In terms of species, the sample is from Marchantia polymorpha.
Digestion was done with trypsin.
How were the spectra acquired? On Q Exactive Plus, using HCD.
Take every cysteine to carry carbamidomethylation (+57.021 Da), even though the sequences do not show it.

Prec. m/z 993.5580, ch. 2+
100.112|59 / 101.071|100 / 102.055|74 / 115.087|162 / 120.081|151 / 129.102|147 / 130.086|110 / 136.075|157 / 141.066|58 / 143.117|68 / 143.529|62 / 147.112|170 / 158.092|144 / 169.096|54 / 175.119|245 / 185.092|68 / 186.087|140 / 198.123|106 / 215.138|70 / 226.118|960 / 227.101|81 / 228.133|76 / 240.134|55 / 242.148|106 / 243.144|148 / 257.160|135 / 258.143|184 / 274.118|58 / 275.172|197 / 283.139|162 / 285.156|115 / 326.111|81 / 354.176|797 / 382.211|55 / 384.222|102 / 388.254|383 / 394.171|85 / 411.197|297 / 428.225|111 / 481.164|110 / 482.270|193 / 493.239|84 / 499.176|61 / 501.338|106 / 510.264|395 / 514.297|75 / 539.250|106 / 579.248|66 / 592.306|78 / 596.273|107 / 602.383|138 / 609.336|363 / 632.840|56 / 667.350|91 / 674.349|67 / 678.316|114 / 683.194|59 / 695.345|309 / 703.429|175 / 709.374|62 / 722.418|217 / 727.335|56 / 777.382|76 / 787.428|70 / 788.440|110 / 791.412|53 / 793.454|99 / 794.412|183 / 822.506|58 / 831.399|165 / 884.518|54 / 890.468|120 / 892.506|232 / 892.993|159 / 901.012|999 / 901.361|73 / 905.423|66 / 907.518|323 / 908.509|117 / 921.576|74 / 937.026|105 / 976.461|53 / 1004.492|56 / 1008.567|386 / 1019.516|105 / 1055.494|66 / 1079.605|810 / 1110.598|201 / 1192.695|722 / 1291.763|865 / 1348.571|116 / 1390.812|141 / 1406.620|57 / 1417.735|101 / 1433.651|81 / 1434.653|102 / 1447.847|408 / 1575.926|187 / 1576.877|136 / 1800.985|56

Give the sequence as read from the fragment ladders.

The precursor at m/z 993.5580, charge 2+, has a neutral mass of 1985.101 Da.

y series from the C-terminal end, starting value H2O + H+ (19.018):
y1 147.112: +128.094 = K
y2 275.172: +128.060 = Q
y3 388.254: +113.082 = L/I
y4 501.338: +113.084 = L/I
y5 602.383: +101.045 = T
y6 703.429: +101.046 = T
y8 907.518: +204.089 = a gap, perhaps F + G
y9 1008.567: +101.049 = T
y11 1192.695: +184.128 = a gap, perhaps A + L/I
y12 1291.763: +99.068 = V
y13 1390.812: +99.049 = V
y14 1447.847: +57.035 = G
y15 1575.926: +128.079 = Q
Remaining mass between the last y ion and MH+: 410.18 = unidentified residues

b ladder as read from the N-terminus, with a proton (1.007) as the base:
b2 186.087: +185.080 = a gap, perhaps A + N, or G + Q
b3 283.139: +97.052 = P
b4 411.197: +128.058 = Q
b5 539.250: +128.053 = Q
b6 596.273: +57.023 = G
b7 695.345: +99.072 = V
b8 794.412: +99.067 = V

Sequence with mass gaps: [185.080]PQQGVV[184.128]T[204.089]TTLLQK. L is written for L/I.

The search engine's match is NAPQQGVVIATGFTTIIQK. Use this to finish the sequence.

185.080 Da is NA, whose residues add up to 185.080.
184.128 Da is IA, whose residues add up to 184.121.
204.089 Da is GF, whose residues add up to 204.090.
Total: 1985.095 Da calculated, 1985.101 Da from the precursor.

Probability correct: 99%
Labelled peaks: immonium Q at 101.071 | immonium F at 120.081 | y1-H2O at 129.102 | y1-NH3 at 130.086 | y1 at 147.112 | a2 at 158.092 | AP internal at 169.096 | b2 at 186.087 | PQ-CO internal at 198.123 | TI internal at 215.138 | PQ internal at 226.118 | IQ internal at 242.148 | y2-H2O at 257.160 | y2-NH3 at 258.143 | y2 at 275.172 | b3 at 283.139 | QGV internal at 285.156 | PQQ internal at 354.176 | QGVV internal at 384.222 | y3 at 388.254 | b4-NH3 at 394.171 | b4 at 411.197 | y4 at 501.338 | PQQGV internal at 510.264 | b5 at 539.250 | b6-NH3 at 579.248 | b6 at 596.273 | y5 at 602.383 | PQQGVV internal at 609.336 | a7 at 667.350 | b7-NH3 at 678.316 | b7 at 695.345 | y6 at 703.429 | b8-NH3 at 777.382 | b8 at 794.412 | b9-NH3 at 890.468 | y17-NH3++ at 892.506 | y17++ at 901.012 | y8 at 907.518 | y9 at 1008.567 | y11 at 1192.695 | y12 at 1291.763 | y13 at 1390.812 | y14 at 1447.847 | y15 at 1575.926